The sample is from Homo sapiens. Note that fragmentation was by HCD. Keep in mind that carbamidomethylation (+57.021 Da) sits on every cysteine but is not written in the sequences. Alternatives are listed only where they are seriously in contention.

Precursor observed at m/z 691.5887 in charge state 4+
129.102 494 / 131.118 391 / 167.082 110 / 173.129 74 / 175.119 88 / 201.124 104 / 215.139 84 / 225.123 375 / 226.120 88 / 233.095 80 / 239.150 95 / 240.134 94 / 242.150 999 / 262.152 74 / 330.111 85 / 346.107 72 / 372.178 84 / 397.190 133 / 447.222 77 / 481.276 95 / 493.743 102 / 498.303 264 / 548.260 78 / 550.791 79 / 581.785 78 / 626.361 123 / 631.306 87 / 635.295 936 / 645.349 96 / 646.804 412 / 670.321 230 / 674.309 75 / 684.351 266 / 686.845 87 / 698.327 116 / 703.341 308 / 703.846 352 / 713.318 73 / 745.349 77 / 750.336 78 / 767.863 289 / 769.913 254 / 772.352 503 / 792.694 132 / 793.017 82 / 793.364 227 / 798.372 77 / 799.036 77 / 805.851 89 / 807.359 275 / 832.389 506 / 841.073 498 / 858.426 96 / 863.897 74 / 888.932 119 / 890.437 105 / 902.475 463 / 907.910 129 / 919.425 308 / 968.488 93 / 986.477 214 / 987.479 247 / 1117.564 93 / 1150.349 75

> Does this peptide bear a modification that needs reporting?
Negative.

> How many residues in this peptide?
The peptide is 23 residues long.

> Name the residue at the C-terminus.
Arginine, i.e. R.

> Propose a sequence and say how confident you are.
LEKQQSGSELEELMNKFHSMNQR
Probability correct: 0.99

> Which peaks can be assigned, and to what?
y1 = 175.12; a2 = 215.14; b2-H2O = 225.12; internal-ELE = 372.18; b4-H2O = 481.28; y4 = 548.26; b10^2+ = 550.79; y5 = 635.30; y10^2+ = 646.80; y11^2+ = 703.34; y11^2+ isotope = 703.85; y12^2+ = 767.86; y6 = 772.35; b14-NH3^2+ = 793.36; y20^3+ = 798.37; y13^2+ = 832.39; y21^3+ = 841.07; b8 = 858.43; y14^2+ = 888.93; y7 = 919.43; b9 = 987.48